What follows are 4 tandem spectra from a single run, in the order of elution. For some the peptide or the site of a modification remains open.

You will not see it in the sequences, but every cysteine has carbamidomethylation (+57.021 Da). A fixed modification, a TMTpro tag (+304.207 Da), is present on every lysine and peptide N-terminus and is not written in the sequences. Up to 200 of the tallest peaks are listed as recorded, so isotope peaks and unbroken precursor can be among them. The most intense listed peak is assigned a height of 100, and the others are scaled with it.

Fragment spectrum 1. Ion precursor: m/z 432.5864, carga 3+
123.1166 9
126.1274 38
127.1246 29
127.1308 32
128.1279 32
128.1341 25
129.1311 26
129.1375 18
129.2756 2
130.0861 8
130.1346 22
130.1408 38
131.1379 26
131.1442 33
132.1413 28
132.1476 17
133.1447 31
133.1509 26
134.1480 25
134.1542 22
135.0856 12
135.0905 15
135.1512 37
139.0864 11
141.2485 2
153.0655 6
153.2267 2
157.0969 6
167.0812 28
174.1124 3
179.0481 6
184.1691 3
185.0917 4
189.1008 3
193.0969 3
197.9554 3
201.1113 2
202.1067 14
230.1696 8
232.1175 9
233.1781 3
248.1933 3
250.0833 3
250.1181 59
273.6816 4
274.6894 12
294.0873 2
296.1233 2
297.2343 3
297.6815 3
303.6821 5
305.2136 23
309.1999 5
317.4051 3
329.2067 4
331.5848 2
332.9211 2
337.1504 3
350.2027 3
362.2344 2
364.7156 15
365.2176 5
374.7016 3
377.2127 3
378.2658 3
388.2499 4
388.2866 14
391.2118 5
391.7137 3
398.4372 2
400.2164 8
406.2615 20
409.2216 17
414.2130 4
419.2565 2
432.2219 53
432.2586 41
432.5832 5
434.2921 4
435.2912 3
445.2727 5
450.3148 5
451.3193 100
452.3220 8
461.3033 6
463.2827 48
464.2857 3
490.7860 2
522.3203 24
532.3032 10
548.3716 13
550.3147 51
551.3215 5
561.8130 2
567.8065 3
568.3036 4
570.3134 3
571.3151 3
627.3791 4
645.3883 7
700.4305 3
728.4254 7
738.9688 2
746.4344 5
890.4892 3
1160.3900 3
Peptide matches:
1. TGSES(-h2o)PK (prob. 0.90)
Calculated monoisotopic mass: 1294.7378 Da | Matched intensity: 68% | Organism: Homo sapiens | Measured neutral mass: 1294.737 Da
Assignments: 451.32 y1 +K, 548.37 y2 +P, 274.69 y2^2, 309.20 y3^2 +S(-h2o), 746.43 y4 +E, 890.49 y6 +GS, 406.26 b1 +T, 463.28 b2 +G, 550.31 b3 +S, 434.29 y1-NH3, 728.43 y4-H2O, 364.72 y4-H2O^2, 445.27 b2-H2O, 532.30 b3-H2O, 378.27 a1, 522.32 a3, 432.58 precursor^3, 139.09 internal S(-h2o)P-CO, 167.08 internal S(-h2o)P, 296.12 internal ES(-h2o)P, 305.21 cleaved tag, 126.13 reporter, 127.12 reporter, 127.13 reporter, 128.13 reporter, 128.13 reporter, 129.13 reporter, 129.14 reporter, 130.13 reporter, 130.14 reporter, 131.14 reporter, 131.14 reporter, 132.14 reporter, 132.15 reporter, 133.14 reporter, 133.15 reporter, 134.15 reporter, 134.15 reporter, 135.15 reporter, 365.22 y4-H2O^2 isotope, 452.32 y1 isotope, 464.29 b2 isotope, 551.32 b3 isotope

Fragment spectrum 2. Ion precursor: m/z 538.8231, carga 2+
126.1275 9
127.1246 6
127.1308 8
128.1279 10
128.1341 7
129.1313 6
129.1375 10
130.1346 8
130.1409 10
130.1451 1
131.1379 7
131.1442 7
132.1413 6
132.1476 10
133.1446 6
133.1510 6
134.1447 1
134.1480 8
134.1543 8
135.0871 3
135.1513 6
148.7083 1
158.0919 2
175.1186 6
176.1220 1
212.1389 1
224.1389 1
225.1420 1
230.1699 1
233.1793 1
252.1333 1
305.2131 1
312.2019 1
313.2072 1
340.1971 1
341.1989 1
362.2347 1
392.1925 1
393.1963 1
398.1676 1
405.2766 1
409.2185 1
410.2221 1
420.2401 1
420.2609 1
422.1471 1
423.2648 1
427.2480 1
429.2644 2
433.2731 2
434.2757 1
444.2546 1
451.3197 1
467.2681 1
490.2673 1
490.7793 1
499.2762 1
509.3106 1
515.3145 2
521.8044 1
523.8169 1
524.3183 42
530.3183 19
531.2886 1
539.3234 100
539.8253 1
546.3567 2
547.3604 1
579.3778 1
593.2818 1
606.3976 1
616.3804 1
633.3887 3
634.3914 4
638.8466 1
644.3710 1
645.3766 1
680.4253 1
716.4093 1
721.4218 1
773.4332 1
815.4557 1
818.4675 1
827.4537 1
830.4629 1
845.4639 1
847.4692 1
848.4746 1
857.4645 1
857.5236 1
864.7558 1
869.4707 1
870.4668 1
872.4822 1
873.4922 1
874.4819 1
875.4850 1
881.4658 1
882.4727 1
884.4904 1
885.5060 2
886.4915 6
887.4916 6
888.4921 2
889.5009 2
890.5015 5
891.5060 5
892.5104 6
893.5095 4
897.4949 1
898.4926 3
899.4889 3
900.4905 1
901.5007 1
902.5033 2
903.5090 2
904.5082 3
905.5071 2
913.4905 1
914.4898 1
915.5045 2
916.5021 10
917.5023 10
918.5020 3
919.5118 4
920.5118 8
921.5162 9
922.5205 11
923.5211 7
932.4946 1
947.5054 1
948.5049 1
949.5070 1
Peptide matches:
1. GALSSS(-h2o)LR (prob. 0.45)
2. GALSS(-h2o)SLR (prob. 0.05)
Measured neutral mass: 1075.632 Da
Assignments for the first candidate: 175.12 y1 +R, 444.25 y4 +SS(-h2o)L, 531.29 y5 +S, 644.37 y6 +L, 362.23 b1 +G, 433.27 b2 +A, 546.36 b3 +L, 633.39 b4 +S, 158.09 y1-NH3, 340.20 y3-NH3, 405.28 a2, 305.21 cleaved tag, 126.13 reporter, 127.12 reporter, 127.13 reporter, 128.13 reporter, 128.13 reporter, 129.13 reporter, 129.14 reporter, 130.13 reporter, 130.14 reporter, 130.15 reporter, 131.14 reporter, 131.14 reporter, 132.14 reporter, 132.15 reporter, 133.14 reporter, 133.15 reporter, 134.14 reporter, 134.15 reporter, 134.15 reporter, 135.15 reporter, 176.12 y1 isotope, 341.20 y3-NH3 isotope, 434.28 b2 isotope, 645.38 y6 isotope

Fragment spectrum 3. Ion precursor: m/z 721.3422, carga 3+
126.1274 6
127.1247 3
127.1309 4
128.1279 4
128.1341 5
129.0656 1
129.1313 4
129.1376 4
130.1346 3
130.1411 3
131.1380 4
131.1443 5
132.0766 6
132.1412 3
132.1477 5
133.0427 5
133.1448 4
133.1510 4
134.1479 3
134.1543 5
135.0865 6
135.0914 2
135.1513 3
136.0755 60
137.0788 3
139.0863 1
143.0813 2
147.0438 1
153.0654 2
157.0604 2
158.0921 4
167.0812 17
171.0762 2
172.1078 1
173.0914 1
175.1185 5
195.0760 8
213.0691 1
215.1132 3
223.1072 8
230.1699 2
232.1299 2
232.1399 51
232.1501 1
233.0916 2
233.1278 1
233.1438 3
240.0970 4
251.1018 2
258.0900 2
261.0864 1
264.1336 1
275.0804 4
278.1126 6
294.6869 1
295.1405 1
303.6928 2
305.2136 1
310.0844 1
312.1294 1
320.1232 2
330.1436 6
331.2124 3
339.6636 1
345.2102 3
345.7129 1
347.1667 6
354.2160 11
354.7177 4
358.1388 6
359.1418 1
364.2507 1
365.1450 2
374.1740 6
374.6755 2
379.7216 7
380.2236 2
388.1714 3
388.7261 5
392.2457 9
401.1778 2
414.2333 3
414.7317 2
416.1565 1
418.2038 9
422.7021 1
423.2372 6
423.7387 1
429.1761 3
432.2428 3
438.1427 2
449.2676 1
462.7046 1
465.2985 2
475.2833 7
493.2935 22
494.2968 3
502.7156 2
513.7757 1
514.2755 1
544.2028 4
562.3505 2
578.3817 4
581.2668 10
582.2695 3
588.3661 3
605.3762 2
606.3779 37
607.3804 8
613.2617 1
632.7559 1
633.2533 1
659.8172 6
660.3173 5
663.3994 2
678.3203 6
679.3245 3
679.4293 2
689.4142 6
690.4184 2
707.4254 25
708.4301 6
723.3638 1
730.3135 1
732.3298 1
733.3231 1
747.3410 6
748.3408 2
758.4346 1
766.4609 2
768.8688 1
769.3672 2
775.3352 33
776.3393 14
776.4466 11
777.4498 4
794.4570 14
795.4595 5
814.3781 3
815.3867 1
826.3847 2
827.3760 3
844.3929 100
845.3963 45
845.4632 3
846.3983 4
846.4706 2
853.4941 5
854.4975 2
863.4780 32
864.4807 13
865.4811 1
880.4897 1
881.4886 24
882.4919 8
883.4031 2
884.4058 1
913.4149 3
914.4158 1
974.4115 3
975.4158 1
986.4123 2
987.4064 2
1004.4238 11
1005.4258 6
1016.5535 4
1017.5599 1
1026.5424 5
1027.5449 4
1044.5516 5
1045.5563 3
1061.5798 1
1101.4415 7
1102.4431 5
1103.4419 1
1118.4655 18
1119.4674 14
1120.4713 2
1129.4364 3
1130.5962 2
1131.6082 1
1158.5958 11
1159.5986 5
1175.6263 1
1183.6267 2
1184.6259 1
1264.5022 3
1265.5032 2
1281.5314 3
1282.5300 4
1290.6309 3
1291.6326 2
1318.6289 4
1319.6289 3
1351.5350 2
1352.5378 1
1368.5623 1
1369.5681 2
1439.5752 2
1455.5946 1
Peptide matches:
1. STLTSSYNCPS(-h2o)PYADGR (prob. 0.90)
Calculated monoisotopic mass: 2161.0071 Da | Matched intensity: 78% | Organism: Homo sapiens | Measured neutral mass: 2161.005 Da
Assignments: 175.12 y1 +R, 232.14 y2 +G, 347.17 y3 +D, 418.20 y4 +A, 581.27 y5 +Y, 678.32 y6 +P, 339.66 y6^2, 747.34 y7 +S(-h2o), 374.17 y7^2, 844.39 y8 +P, 422.70 y8^2, 1004.42 y9 +C, 502.72 y9^2, 1118.47 y10 +N, 1281.53 y11 +Y, 1368.56 y12 +S, 1455.59 y13 +S, 392.25 b1 +S, 493.29 b2 +T, 606.38 b3 +L, 707.43 b4 +T, 794.46 b5 +S, 881.49 b6 +S, 1044.55 b7 +Y, 1158.60 b8 +N, 1318.63 b9 +C, 158.09 y1-NH3, 215.11 y2-NH3, 330.14 y3-NH3, 401.18 y4-NH3, 730.31 y7-NH3, 826.38 y8-H2O, 986.41 y9-H2O, 1101.44 y10-NH3, 1264.50 y11-NH3, 632.76 y11-NH3^2, 1351.54 y12-NH3, 475.28 b2-H2O, 588.37 b3-H2O, 689.41 b4-H2O, 776.45 b5-H2O, 863.48 b6-H2O, 1026.54 b7-H2O, 364.25 a1, 465.30 a2, 578.38 a3, 679.43 a4, 766.46 a5, 853.49 a6, 1016.55 a7, 1130.60 a8, 1290.63 a9, 139.09 internal PS(-h2o)-CO, 167.08 internal PS(-h2o), 223.11 internal SY-CO, 233.09 internal SY-H2O, 251.10 internal SY, 258.09 internal CP, 264.13 internal PS(-h2o)P, 275.08 internal NC, 278.11 internal YN, 365.15 internal SYN, 438.14 internal YNC, 613.26 internal PS(-h2o)PYAD, 133.04 imm C(cam), 136.08 imm Y, 305.21 cleaved tag, 126.13 reporter, 127.12 reporter, 127.13 reporter, 128.13 reporter, 128.13 reporter, 129.13 reporter, 129.14 reporter, 130.13 reporter, 130.14 reporter, 131.14 reporter, 131.14 reporter, 132.14 reporter, 132.15 reporter, 133.14 reporter, 133.15 reporter, 134.15 reporter, 134.15 reporter, 135.15 reporter, 137.08 imm Y isotope, 374.68 y7^2 isotope, 494.30 b2 isotope, 582.27 y5 isotope, 607.38 b3 isotope, 633.25 y11-NH3^2 isotope, 679.32 y6 isotope, 690.42 b4-H2O isotope, 708.43 b4 isotope, 748.34 y7 isotope, 777.45 b5-H2O isotope, 795.46 b5 isotope, 845.40 y8 isotope, 846.40 y8 2nd isotope, 854.50 a6 isotope, 864.48 b6-H2O isotope, 865.48 b6-H2O 2nd isotope, 882.49 b6 isotope, 1005.43 y9 isotope, 1017.56 a7 isotope, 1027.54 b7-H2O isotope, 1045.56 b7 isotope, 1102.44 y10-NH3 isotope, 1103.44 y10-NH3 2nd isotope, 1119.47 y10 isotope, 1120.47 y10 2nd isotope, 1131.61 a8 isotope, 1159.60 b8 isotope, 1265.50 y11-NH3 isotope, 1282.53 y11 isotope, 1291.63 a9 isotope, 1319.63 b9 isotope, 1352.54 y12-NH3 isotope, 1369.57 y12 isotope

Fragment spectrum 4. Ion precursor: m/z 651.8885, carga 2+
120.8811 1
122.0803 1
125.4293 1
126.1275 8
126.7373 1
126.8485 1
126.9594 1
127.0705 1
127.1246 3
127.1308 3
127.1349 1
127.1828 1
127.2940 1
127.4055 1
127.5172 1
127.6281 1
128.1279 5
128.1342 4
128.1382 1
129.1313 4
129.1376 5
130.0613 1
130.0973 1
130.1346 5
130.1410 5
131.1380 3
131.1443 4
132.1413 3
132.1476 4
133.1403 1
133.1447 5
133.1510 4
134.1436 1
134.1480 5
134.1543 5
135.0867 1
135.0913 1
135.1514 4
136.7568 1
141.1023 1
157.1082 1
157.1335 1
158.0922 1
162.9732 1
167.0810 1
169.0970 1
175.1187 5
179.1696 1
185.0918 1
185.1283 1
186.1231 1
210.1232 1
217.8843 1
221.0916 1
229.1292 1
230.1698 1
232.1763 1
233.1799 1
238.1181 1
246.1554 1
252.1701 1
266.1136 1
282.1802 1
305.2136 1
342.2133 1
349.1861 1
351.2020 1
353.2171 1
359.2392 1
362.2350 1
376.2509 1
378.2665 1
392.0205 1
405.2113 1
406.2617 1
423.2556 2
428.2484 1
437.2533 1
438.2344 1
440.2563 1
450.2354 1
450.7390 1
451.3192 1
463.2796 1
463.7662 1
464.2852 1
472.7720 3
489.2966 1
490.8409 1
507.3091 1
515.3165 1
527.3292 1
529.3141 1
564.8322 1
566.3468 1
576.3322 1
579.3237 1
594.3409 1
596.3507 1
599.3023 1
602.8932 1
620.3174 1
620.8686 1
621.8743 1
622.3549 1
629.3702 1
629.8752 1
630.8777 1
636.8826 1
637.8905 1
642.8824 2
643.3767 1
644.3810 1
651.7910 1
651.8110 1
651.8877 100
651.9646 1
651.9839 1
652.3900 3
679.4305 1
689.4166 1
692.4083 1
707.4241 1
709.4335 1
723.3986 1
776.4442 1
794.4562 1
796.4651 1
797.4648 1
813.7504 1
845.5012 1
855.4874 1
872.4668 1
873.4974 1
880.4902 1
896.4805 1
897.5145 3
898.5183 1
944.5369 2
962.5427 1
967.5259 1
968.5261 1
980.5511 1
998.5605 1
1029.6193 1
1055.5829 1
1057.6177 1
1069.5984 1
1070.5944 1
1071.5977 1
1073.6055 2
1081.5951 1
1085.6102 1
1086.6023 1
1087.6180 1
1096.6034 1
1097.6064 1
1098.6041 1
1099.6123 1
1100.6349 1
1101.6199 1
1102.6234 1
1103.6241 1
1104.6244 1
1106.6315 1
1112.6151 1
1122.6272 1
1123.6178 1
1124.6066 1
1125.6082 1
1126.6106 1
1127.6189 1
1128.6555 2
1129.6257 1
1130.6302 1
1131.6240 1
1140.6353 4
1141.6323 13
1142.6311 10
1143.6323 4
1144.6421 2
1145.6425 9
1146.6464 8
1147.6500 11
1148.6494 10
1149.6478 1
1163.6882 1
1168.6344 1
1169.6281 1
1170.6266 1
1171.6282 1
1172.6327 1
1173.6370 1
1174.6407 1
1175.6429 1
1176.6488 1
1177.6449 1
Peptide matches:
1. TTSIS(-h2o)PALAR (prob. 0.90)
Calculated monoisotopic mass: 1301.7628 Da | Matched intensity: 65% | Organism: Homo sapiens | Measured neutral mass: 1301.762 Da
Assignments: 175.12 y1 +R, 246.16 y2 +A, 359.24 y3 +L, 527.33 y5 +PA, 596.35 y6 +S(-h2o), 709.43 y7 +I, 796.47 y8 +S, 897.51 y9 +T, 406.26 b1 +T, 507.31 b2 +T, 594.34 b3 +S, 707.42 b4 +I, 776.44 b5 +S(-h2o), 873.50 b6 +P, 944.54 b7 +A, 1057.62 b8 +L, 1128.66 b9 +A, 157.11 y1-H2O, 158.09 y1-NH3, 229.13 y2-NH3, 342.21 y3-NH3, 579.32 y6-NH3, 692.41 y7-NH3, 880.49 y9-NH3, 440.26 y9-H2O^2, 489.30 b2-H2O, 576.33 b3-H2O, 689.42 b4-H2O, 855.49 b6-H2O, 378.27 a1, 566.35 a3, 679.43 a4, 845.50 a6, 1029.62 a8, 642.88 precursor-H2O^2, 651.89 precursor^2, 238.12 internal S(-h2o)PA, 282.18 internal PAL, 351.20 internal IS(-h2o)PA, 353.22 internal PALA, 305.21 cleaved tag, 126.13 reporter, 127.12 reporter, 127.13 reporter, 127.13 reporter, 128.13 reporter, 128.13 reporter, 128.14 reporter, 129.13 reporter, 129.14 reporter, 130.13 reporter, 130.14 reporter, 131.14 reporter, 131.14 reporter, 132.14 reporter, 132.15 reporter, 133.14 reporter, 133.14 reporter, 133.15 reporter, 134.14 reporter, 134.15 reporter, 134.15 reporter, 135.15 reporter, 652.39 precursor^2 isotope, 797.46 y8 isotope, 898.52 y9 isotope

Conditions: The material is from Homo sapiens. Sample details: run type: fraction series; extract: Fe-NTA phosphopeptide enrichment; fraction: 16. Proteolysis was carried out with trypsin. Note that the data were acquired on Orbitrap Ascend with HCD fragmentation.